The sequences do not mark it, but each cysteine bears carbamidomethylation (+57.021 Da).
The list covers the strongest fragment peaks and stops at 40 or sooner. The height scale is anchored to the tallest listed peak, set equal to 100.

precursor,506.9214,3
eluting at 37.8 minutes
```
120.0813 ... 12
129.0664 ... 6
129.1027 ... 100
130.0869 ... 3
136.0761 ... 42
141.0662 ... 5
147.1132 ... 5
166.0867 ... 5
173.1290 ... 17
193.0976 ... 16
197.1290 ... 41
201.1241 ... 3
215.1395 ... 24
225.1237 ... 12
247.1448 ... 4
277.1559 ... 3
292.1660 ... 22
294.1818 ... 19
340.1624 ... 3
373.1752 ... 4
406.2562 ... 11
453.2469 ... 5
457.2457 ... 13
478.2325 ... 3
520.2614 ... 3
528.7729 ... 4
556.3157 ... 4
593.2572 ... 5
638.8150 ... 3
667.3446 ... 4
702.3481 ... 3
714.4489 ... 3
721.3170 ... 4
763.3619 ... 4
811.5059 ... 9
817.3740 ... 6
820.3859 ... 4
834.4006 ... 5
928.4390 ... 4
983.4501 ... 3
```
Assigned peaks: 166.09 = y1 +F, 294.18 = y2 +K, 457.25 = y3 +Y, 556.32 = y4 +V, 928.44 = y7 +EDQ, 528.77 = y8(2+) +K, 638.82 = y10(2+) +GY, 277.16 = y2-NH3, 667.34 = y5-NH3, 520.26 = y8-NH3(2+), 225.12 = b2-H2O, 702.35 = b6-H2O, 817.37 = b7-H2O, 215.14 = a2, 373.18 = internal-KED, 478.23 = internal-GYKE, 120.08 = F immonium, 136.08 = Y immonium
Sequences that fit:
  ELGYKEDQVYKF | 99%
Formula: C71H103N15O22; Theoretical neutral mass: 1517.7402 Da; Share of listed intensity explained: 38%; Taxon: Gibberella zeae; Stretches of unproven order: E1-L2, G3-Y4, E6-Q8

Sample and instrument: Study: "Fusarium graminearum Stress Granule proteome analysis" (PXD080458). The sample material stems from Fusarium graminearum. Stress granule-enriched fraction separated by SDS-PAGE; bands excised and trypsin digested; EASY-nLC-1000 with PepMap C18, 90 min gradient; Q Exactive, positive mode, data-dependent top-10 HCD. The sample: extract: stress granule-enriched fraction. Enzymatic digestion was performed using trypsin. Instrument: Q Exactive.